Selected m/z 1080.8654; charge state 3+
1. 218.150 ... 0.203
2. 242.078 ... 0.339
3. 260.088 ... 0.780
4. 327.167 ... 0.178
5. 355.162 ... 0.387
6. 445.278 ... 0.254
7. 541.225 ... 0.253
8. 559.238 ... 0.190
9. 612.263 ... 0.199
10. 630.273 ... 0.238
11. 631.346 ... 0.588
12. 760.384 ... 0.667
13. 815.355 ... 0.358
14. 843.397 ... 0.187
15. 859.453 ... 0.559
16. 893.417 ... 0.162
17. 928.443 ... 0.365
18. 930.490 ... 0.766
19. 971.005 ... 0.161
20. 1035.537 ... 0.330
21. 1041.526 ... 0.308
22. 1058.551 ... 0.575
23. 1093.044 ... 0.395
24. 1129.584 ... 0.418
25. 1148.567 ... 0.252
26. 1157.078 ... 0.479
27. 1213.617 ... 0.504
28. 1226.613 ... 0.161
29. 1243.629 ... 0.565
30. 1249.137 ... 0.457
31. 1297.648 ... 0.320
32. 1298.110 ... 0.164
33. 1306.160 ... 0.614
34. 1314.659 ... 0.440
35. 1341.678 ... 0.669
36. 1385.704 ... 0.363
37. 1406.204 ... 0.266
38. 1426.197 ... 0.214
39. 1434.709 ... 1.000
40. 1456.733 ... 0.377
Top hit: DGSIGEANALQDERTQVAAANAQAVEGENIAK
Est. probability: 0.99
Modifications: none
Formula: C132H218N42O53
Monoisotopic mass: 3239.5654 Da
Precursor error: +2.8 ppm
Share of listed intensity explained: 97%
Cleavages seen: 24 of 31
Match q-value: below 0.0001
Protein match: Band 7 protein (Celly_1033, F0REQ7)
Protein positions: 220-251
Organism: Cellulophaga lytica
Precursor neutral mass: 3239.574 Da
Residues whose order the peaks leave open: D1-S3, R14-Q16, G27-E28, N29-I30, A31-K32
What each peak is: {"y2": 218.150, "b3-18": 242.078, "b3": 260.088, "b4-18": 355.162, "y4": 445.278, "b6-18": 541.225, "b6": 559.238, "b7-18": 612.263, "b7": 630.273, "y6": 631.346, "y7": 760.384, "b9": 815.355, "b16^2": 843.397, "y8": 859.453, "b10": 928.443, "y9": 930.490, "y19^2": 971.005, "y20^2": 1035.537, "y10-17": 1041.526, "y10": 1058.551, "y21^2": 1093.044, "y11": 1129.584, "y22-17^2": 1148.567, "y22^2": 1157.078, "y23^2": 1213.617, "y12-17": 1226.613, "y12": 1243.629, "y24^2": 1249.137, "y13-17": 1297.648, "y25^2": 1306.160, "y13": 1314.659, "y26^2": 1341.678, "y14": 1385.704, "y27^2": 1406.204, "y28-17^2": 1426.197, "y28^2": 1434.709, "y15": 1456.733}

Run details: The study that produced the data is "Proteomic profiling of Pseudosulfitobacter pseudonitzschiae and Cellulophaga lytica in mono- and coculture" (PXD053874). Organisms in this study: Cellulophaga lytica and Pseudosulfitobacter pseudonitzschiae. The sample: material: cells from agar colonies; medium: RMAR agar (1.2% agar). The proteins were cleaved with trypsin. Peptides were fragmented with HCD and the spectra were recorded on Orbitrap Exploris 480.